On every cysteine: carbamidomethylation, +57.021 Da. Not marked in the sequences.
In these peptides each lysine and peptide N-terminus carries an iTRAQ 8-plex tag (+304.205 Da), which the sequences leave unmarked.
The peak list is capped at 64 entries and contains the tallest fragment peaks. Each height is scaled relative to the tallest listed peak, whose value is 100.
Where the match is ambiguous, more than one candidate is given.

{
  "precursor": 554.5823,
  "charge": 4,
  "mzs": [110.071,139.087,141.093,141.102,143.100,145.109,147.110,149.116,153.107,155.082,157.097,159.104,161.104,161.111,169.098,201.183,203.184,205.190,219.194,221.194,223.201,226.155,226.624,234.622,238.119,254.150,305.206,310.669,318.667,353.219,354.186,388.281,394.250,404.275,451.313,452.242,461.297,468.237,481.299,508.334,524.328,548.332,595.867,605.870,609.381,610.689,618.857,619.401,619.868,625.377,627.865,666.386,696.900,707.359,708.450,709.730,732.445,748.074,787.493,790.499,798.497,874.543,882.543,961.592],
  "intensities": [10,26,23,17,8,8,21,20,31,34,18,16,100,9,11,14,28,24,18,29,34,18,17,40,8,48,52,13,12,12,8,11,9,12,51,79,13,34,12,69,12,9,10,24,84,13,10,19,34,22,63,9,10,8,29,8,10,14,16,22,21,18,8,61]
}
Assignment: M[Oxidation]P[Oxidation]ASVKPGVVTGK (0.90); else M[Oxidation]PASVKP[Oxidation]GVVTGK (0.05)
The peaks do not settle the modification site.
Mods: oxidation on M1 and oxidation on P2
Molecular formula: C77[13C]21H171N24[15N]3O27S
Cleavages seen: 7 of 12
Residues the ladder does not order: P2-A3, S4-K6, P7-V9
Labelled peaks, taking the likeliest candidate:
226.155  y1++
254.150  internal-PGV
305.206  tag ion
353.219  internal-PGVV
451.313  y1
452.242  b1
481.299  y7++
508.334  y2
609.381  y3
618.857  b6-H2O++
619.401  internal-SVK
627.865  b6++
708.450  y4
790.499  y10++
882.543  y12++
961.592  y7

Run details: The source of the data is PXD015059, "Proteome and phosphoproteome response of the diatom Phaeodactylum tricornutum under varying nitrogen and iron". The sample originates from Phaeodactylum tricornutum. Recorded for this sample: material: cells; fraction: fraction 1. For these measurements the instrument was LTQ Orbitrap Velos.